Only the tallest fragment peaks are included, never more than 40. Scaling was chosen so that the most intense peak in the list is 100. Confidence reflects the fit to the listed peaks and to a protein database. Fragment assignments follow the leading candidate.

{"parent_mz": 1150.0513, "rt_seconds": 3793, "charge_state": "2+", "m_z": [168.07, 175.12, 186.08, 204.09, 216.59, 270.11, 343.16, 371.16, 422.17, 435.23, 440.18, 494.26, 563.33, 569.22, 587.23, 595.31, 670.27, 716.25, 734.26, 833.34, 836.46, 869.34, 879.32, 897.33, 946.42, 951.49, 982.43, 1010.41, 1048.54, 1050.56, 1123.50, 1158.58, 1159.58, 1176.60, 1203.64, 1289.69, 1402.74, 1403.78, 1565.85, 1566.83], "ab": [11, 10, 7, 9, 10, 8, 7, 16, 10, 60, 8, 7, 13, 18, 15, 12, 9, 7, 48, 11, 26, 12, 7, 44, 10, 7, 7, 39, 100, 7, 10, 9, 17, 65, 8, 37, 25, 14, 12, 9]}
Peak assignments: 175.12 = y1 | 270.11 = b3 | 343.16 = a4 | 371.16 = b4 | 435.23 = y3 | 440.18 = b5-H2O | 563.33 = y4 | 569.22 = b6-H2O | 587.23 = b6 | 670.27 = b7-CH4SO | 716.25 = b7-H2O | 734.26 = b7 | 836.46 = y7 | 869.34 = a8 | 879.32 = b8-H2O | 897.33 = b8 | 946.42 = b9-CH4SO | 951.49 = y8 | 1010.41 = b9 | 1048.54 = y9 | 1123.50 = b10 | 1158.58 = y10-H2O | 1159.58 = y10-NH3 | 1176.60 = y10 | 1289.69 = y11 | 1565.85 = y13
What it could be:
#1 [Delta:H(2)C(2)]-GGETSEM[Oxidation]YLIQPDSSVKPYR (prob. 0.90)
Calculated monoisotopic mass: 2298.0838 Da
Precursor error: +1.8 ppm
Protein match: Fibrinogen beta chain (FGB, P02675)
Residues: 248-267
Organism: Homo sapiens
Precursor neutral mass: 2298.088 Da

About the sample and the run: In terms of species, the sample is from Homo sapiens. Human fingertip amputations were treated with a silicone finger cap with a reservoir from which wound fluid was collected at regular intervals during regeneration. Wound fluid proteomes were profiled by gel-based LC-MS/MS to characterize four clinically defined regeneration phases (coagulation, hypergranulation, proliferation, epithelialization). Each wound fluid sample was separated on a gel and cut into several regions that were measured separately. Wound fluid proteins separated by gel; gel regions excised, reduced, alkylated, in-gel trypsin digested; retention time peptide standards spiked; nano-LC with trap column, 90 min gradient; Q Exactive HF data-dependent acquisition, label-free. Conditions of this sample: material: wound fluid; clinical group: fingertip amputation wound; treatment: silicone finger cap. Proteins were digested with trypsin. The mass spectrometer used for acquisition was Q Exactive HF.